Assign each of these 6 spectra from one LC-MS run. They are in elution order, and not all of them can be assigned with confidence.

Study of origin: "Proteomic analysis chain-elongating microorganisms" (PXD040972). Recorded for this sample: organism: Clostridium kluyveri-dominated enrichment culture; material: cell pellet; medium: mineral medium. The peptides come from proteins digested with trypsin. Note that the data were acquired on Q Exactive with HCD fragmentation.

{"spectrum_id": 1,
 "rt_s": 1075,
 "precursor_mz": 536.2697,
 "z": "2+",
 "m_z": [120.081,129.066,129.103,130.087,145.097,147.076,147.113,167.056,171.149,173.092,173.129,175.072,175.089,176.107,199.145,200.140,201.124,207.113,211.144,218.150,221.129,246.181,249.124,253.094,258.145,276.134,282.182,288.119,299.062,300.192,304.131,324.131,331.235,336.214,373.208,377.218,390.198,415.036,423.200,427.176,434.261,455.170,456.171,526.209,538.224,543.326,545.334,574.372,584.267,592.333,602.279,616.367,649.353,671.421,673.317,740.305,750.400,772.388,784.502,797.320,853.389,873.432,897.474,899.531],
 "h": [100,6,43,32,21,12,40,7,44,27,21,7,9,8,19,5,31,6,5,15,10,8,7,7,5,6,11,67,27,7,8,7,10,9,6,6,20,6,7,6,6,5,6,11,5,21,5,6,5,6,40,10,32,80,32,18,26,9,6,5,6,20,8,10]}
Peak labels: y1 at 147.113; y2 at 218.150; y3 at 331.235; y5 at 545.334; y6 at 616.367; y7^2 at 377.218; b4 at 455.170; b5 at 526.209; b7 at 740.305; b8 at 853.389; y1-H2O at 129.103; y1-NH3 at 130.087; y2-H2O at 200.140; y2-NH3 at 201.124; a2 at 175.089; a4 at 427.176
First choice: MADHAVDIAK with an M+1 precursor (prob. 99%)
Cleavages seen: 6 of 9
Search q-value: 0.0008

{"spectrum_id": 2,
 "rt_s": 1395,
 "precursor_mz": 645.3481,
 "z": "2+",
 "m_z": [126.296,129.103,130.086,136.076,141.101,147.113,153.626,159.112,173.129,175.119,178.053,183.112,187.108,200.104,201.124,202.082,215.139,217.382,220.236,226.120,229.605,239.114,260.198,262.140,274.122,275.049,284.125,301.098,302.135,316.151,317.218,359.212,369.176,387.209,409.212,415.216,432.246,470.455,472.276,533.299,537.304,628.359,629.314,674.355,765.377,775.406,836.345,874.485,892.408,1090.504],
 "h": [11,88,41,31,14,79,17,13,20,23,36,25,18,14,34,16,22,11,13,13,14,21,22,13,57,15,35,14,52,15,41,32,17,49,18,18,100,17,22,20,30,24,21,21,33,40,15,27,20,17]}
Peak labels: y1 at 147.113; y2 at 262.140; y3 at 409.212; y4 at 537.304; y5 at 674.355; y6 at 775.406; y7 at 874.485; b2 at 187.108; b3 at 302.135; b4 at 415.216; y1-H2O at 129.103; y1-NH3 at 130.086; b3-H2O at 284.125; a2 at 159.112; internal SDI at 316.151
First choice: VSDIVTHKFDK with an M+1 precursor (prob. 99%)
Cleavages seen: 9 of 10
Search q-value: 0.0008

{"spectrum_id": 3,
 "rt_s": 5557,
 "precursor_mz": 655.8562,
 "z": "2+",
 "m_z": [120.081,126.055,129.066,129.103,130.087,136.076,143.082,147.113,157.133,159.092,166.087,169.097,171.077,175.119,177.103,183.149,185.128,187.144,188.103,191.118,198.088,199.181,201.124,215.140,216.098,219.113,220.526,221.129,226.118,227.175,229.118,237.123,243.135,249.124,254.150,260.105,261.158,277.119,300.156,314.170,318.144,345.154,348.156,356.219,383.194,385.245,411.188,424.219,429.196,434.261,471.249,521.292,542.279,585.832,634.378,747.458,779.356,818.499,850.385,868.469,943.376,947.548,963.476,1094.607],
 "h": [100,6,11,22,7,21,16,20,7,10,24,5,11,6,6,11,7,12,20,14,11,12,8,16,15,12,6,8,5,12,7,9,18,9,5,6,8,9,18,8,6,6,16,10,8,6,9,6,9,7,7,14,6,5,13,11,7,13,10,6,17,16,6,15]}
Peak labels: y1 at 147.113; y4 at 434.261; y5 at 521.292; y6 at 634.378; y7 at 747.458; y8 at 818.499; y9 at 947.548; y10 at 1094.607; b2 at 216.098; y1-H2O at 129.103; y1-NH3 at 130.087; b2-H2O at 198.088; b3-H2O at 345.154; a2 at 188.103; internal EAL at 314.170; internal FEA at 348.156; internal ALLS at 385.245; imm(F) at 120.081
First choice: NTFEALLSTSVK with an M+1 precursor (prob. 99%)
Cleavages seen: 8 of 11
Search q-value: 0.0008

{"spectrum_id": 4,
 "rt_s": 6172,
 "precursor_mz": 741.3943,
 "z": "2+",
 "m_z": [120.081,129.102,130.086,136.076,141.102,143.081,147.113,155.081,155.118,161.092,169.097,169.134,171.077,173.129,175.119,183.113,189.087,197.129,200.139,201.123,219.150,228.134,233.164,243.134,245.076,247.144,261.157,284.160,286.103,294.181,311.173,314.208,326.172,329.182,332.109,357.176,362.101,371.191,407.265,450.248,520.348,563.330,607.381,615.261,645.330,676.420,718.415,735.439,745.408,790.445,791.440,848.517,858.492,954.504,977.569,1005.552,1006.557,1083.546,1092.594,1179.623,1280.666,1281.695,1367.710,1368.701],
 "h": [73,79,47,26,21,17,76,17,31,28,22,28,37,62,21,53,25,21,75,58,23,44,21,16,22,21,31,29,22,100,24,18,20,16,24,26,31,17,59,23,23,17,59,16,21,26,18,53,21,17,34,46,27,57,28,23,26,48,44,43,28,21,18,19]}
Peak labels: y1 at 147.113; y2 at 294.181; y3 at 407.265; y4 at 520.348; y5 at 607.381; y6 at 735.439; y7 at 848.517; y8 at 977.569; y9 at 1092.594; y10 at 1179.623; y11 at 1280.666; y12 at 1367.710; b2 at 201.123; y1-H2O at 129.102; y1-NH3 at 130.086; y6-NH3 at 718.415; b2-H2O at 183.113; b3-H2O at 284.160; b4-H2O at 371.191; b6-H2O at 615.261; a2 at 173.129; internal ST-CO at 161.092; internal ST-H2O at 171.077; internal ST at 189.087; internal IF-CO at 233.164; internal EL at 243.134; internal DE at 245.076; internal IF at 261.157; internal LQS-H2O at 311.173; internal SII at 314.208; internal LQS at 329.182; internal SDE at 332.109; imm(F) at 120.081
First choice: ISTSDELQSIIFK with an M+1 precursor (prob. 90%)
Cleavages seen: 12 of 12
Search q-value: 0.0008

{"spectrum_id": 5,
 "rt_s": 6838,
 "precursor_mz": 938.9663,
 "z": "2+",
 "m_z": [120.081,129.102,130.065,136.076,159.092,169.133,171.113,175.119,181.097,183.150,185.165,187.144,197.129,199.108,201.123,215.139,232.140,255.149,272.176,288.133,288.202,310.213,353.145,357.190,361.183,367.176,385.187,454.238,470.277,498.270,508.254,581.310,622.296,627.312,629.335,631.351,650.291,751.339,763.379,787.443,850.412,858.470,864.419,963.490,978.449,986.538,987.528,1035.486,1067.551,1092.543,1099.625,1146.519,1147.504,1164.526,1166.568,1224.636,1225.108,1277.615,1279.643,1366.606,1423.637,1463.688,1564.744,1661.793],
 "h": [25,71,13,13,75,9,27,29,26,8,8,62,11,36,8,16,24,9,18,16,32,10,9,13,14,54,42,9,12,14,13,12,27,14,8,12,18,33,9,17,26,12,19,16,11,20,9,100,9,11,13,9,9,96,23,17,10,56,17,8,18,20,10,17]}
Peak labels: y1 at 175.119; y2 at 232.140; y3 at 361.183; y4 at 508.254; y5 at 622.296; y6 at 751.339; y7 at 864.419; y9 at 1035.486; y10 at 1164.526; y11 at 1277.615; y12 at 1463.688; y13 at 1564.744; y14 at 1661.793; b2 at 215.139; y10-H2O at 1146.519; y10-NH3 at 1147.504; b2-H2O at 197.129; b5-H2O at 581.310; a2 at 187.144; internal PT-CO at 171.113; internal PT-H2O at 181.097; internal PT at 199.108; internal TW at 288.133; internal PTW-H2O at 367.176; internal PTW at 385.187; internal LPTW at 498.270; internal PTWLE at 627.312; imm(F) at 120.081; imm(W) at 159.092
First choice: TLPTWLEGNIENFEGR with an M+1 precursor (prob. 99%)
Cleavages seen: 13 of 15
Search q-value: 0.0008

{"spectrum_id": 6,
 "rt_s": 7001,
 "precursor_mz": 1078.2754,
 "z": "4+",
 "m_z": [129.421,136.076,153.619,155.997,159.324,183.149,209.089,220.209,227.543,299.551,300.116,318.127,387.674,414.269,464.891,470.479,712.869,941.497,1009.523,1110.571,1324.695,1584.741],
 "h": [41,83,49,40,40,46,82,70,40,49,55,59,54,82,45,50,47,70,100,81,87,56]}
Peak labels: y9 at 1009.523; y10 at 1110.571; b3 at 318.127; b3-H2O at 300.116
First choice: TTDVTGSISLPEGVEMVM[Oxidation]PGDHIDMNVELITPVAMHEGLR with an M+3 precursor (prob. 20%); or TTDVTGSISLPEGVEMVMPGDHIDM[Oxidation]NVELITPVAMHEGLR with an M+3 precursor (prob. 20%); or TTDVTGSISLPEGVEM[Oxidation]VMPGDHIDMNVELITPVAMHEGLR with an M+3 precursor (prob. 15%)
Same sequence; the site is what is uncertain.